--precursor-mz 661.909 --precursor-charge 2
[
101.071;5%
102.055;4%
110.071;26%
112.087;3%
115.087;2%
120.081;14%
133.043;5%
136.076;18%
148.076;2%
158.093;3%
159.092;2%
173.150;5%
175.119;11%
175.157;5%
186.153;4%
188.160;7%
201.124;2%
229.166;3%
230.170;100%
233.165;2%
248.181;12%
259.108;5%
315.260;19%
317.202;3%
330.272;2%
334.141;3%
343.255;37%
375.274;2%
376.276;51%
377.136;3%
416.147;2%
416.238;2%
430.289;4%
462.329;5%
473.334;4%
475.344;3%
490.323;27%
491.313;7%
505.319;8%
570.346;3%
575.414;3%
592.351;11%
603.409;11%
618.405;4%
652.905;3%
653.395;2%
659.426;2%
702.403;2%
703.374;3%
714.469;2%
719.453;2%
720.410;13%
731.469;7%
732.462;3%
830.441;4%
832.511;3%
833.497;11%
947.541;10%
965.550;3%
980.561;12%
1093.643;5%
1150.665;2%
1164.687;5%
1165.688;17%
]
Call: [TMT6plex]-LFIQTDK[TMT6plex] (confidence 75%); [TMT6plex]-IFIQTDK[TMT6plex] (confidence 25%)
Observed mass: 1321.803 Da
Matched peaks under the best match: 376.276: y1, 592.351: y3, 720.410: y4, 833.497: y5, 980.561: y6, 343.255: b1, 490.323: b2, 603.409: b3, 731.469: b4, 832.511: b5, 947.541: b6, 702.403: y4-H2O, 315.260: a1, 462.329: a2, 575.414: a3, 652.905: precursor-H2O^2, 653.395: precursor-NH3^2, 101.071: Imm-Q, 120.081: Imm-F, 230.170: tag ion

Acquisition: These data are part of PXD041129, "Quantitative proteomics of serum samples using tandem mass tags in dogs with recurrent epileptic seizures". Sample from Canis lupus. The sample: material: serum. Proteins were digested with trypsin. Note that the instrument was Q Exactive.